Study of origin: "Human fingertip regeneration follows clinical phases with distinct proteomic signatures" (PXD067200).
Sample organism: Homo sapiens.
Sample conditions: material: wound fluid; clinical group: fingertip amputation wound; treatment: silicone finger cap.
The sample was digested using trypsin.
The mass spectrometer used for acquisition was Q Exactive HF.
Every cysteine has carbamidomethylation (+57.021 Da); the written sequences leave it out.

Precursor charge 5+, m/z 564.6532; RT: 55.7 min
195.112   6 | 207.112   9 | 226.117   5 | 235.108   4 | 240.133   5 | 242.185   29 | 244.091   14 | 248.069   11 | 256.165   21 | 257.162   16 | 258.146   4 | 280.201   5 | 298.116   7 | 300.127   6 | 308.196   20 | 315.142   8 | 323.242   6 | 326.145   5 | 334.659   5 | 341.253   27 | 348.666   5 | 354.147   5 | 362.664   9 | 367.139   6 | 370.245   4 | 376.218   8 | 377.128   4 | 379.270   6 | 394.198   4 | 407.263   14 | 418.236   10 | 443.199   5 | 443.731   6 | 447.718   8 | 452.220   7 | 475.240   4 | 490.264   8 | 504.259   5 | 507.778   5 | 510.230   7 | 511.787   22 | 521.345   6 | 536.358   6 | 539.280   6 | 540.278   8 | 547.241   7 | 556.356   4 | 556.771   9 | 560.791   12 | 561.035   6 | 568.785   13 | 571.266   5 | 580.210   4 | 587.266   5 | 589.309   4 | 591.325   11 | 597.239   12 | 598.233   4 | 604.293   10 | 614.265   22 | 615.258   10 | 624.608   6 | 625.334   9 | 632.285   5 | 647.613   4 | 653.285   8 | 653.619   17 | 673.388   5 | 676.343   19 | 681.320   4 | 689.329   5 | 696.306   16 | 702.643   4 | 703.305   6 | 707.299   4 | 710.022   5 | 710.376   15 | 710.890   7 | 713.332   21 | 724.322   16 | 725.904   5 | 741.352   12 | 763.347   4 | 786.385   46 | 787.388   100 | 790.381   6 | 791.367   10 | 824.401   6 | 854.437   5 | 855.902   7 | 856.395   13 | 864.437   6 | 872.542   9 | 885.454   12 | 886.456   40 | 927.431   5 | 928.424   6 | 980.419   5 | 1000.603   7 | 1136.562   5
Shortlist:
1. WQEGNVFSCSVM[+15.9949]HEALHN[+0.9840]HYTQK	fair, 80%
2. WQEGNVFSCSVMH[+15.9949]EALHN[+0.9840]HYTQK	speculative, 5%
3. WQEGNVFSCSVM[+15.9949]HEALHNHYTQK picked at isotope +1	speculative, 5%
Species: Homo sapiens
Observed mass: 2818.230 Da
Fragment annotation (top candidate): 226.12 = y(5)+++, 257.16 = y(2)-H2O, 258.15 = y(2)-NH3, 298.12 = b(2)-NH3, 315.14 = b(2), 376.22 = y(3), 539.28 = y(4), 556.77 = y(9)++, 571.27 = y(14)+++, 597.24 = b(5)-H2O, 624.61 = y(15)+++, 653.62 = y(16)+++, 676.34 = y(5), 681.32 = y(11)-NH3++, 696.31 = b(6)-H2O, 702.64 = y(17)+++, 763.35 = y(12)++, 791.37 = y(6), 856.40 = y(14)++, 928.42 = y(7)